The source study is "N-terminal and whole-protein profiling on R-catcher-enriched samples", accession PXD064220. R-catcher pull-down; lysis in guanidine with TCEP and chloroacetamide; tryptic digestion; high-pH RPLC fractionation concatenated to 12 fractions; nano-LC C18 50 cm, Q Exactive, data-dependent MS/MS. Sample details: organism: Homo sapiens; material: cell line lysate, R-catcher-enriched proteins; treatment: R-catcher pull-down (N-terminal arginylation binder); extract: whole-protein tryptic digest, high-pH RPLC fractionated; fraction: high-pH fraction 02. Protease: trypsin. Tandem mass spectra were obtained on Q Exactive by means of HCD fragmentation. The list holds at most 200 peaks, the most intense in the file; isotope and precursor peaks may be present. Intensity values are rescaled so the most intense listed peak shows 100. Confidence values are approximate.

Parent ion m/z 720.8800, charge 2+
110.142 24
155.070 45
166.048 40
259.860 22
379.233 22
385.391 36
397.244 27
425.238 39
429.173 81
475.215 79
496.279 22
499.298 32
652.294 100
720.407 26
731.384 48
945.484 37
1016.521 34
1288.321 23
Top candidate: (pyro)-QLSIADVMTPGGIR
Confidence: high, 90%
Other contenders: none found
Molecular formula: C62H105N17O20S | Monoisotopic mass: 1439.7442 Da | Precursor error: +0.8 ppm | Matched intensity: 32% | Measured neutral mass: 1439.745 Da
Peak labels:
m/z 499.30: y5
m/z 731.38: y7
m/z 945.48: y9
m/z 1016.52: y10
m/z 425.24: b4
m/z 496.28: b5
m/z 397.24: a4